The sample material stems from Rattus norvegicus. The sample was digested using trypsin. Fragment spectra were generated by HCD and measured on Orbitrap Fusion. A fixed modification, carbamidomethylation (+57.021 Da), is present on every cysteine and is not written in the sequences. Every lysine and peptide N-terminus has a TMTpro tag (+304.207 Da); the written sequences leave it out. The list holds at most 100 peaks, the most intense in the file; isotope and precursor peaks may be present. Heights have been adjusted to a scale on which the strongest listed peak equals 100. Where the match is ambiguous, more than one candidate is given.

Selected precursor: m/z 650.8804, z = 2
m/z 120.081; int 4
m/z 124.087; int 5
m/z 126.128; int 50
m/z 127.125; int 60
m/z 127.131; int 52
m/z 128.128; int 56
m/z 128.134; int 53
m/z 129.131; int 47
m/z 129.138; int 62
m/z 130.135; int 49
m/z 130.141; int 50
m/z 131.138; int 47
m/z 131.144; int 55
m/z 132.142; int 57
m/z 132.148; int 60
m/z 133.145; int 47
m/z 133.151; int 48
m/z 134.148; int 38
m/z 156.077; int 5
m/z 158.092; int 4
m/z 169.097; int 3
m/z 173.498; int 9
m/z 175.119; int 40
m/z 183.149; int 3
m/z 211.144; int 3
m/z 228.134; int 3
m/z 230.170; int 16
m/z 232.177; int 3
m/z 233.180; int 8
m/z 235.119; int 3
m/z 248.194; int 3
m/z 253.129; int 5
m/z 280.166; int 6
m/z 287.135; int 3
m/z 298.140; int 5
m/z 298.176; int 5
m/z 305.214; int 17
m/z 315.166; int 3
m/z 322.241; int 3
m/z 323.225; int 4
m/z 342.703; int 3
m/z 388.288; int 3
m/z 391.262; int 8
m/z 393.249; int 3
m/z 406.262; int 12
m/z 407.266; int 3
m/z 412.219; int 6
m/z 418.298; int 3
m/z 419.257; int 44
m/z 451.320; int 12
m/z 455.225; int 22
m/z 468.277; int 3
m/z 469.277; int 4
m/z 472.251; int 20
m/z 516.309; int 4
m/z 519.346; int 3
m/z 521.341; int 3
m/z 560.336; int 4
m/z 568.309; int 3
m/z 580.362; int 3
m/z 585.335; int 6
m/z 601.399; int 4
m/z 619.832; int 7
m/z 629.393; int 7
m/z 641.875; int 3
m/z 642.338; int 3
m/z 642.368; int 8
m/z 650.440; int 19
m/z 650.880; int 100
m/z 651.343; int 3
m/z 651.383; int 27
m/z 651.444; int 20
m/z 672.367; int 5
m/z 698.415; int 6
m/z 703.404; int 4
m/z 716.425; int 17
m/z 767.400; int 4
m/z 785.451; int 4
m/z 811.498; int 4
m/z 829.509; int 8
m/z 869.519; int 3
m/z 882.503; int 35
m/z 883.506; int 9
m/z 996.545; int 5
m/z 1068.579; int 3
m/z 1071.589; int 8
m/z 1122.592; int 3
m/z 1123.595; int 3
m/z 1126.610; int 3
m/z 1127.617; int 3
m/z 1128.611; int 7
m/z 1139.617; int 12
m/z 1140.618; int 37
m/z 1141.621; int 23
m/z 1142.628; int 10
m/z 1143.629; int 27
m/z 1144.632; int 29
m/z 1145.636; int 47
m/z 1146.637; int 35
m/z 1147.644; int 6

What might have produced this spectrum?
NPLSLPAER
Posterior probability: 99%

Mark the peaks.
  126.128 reporter
  127.125 reporter
  127.131 reporter
  128.128 reporter
  128.134 reporter
  129.131 reporter
  129.138 reporter
  130.135 reporter
  130.141 reporter
  131.138 reporter
  131.144 reporter
  132.142 reporter
  132.148 reporter
  133.145 reporter
  133.151 reporter
  134.148 reporter
  158.092 y1-NH3
  175.119 y1
  280.166 internal PLS-H2O
  287.135 y2-NH3
  298.140 internal PAE
  298.176 internal PLS
  305.214 cleaved tag
  391.262 a1
  419.257 b1
  455.225 y4-NH3
  472.251 y4
  516.309 b2
  568.309 y5-NH3
  585.335 y5
  601.399 a3
  629.393 b3
  641.875 p-H2O++
  642.368 p-NH3++
  650.880 p++
  651.383 p++ M+1
  672.367 y6
  698.415 b4-H2O
  716.425 b4
  785.451 y7
  811.498 b5-H2O
  829.509 b5
  882.503 y8
  883.506 y8 M+1

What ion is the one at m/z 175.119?
m/z 175.119 is labelled y1, which refers to the last residue (R), charge 1+.

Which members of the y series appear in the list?
y1, y4, y5, y6, y7 and y8.

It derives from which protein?
Son of sevenless homolog 1 (Drosophila) (Sos1, A6H9Q3), residues 101 to 109.

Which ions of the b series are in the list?
b1, b2, b3, b4 and b5.